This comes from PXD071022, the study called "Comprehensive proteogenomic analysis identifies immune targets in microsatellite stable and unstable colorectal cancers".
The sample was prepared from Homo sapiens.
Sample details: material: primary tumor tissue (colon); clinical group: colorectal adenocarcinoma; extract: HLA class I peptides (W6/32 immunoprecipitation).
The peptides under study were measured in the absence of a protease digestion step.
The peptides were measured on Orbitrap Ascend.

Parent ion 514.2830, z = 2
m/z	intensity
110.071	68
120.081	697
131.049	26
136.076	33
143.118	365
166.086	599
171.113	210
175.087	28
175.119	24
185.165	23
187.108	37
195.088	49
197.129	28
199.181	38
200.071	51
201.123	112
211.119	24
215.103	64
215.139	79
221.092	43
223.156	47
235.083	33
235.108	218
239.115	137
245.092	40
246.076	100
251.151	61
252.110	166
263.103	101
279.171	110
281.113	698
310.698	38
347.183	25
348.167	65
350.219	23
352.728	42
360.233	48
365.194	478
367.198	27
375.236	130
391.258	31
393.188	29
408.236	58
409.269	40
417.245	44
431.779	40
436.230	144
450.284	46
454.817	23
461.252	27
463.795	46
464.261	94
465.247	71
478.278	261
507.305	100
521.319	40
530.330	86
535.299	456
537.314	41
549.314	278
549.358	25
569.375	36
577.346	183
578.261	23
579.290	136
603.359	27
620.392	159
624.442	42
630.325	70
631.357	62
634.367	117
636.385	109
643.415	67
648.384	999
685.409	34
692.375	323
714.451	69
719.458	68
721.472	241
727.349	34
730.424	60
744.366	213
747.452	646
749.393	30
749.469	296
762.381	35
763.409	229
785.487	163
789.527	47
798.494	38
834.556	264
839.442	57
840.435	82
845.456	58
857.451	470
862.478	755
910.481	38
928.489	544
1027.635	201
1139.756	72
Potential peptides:
- VAINHIVDF - 0.99
Elemental formula: C48H74N12O13
Calculated monoisotopic mass: 1026.5498 Da
Protein match: Ribonuclease P protein subunit p30 (RPP30, P78346)
Interpreted peaks:
- 110.07: immonium H
- 120.08: immonium F
- 143.12: a2
- 166.09: y1
- 171.11: b2
- 187.11: int. VD-CO
- 215.10: int. VD
- 223.16: int. HI-CO
- 251.15: int. HI
- 252.11: int. NH
- 263.10: y2-H2O
- 281.11: y2
- 350.22: int. HIV
- 365.19: int. INH
- 436.23: int. AINH
- 464.26: int. NHIV
- 465.25: int. HIVD
- 478.28: int. INHI
- 507.31: a5
- 535.30: b5
- 620.39: a6
- 630.33: y5
- 631.36: b6-NH3
- 648.38: b6
- 719.46: a7
- 730.42: b7-NH3
- 744.37: y6
- 747.45: b7
- 839.44: y7-H2O
- 845.46: b8-NH3
- 857.45: y7
- 862.48: b8
- 910.48: y8-H2O
- 928.49: y8
Probably mixed in: THGKLVILF, 2+, precursor 514.32. Ions: b2 239.12, y2 279.17, b5 537.31, b6 636.39, b7 749.47, y7 789.53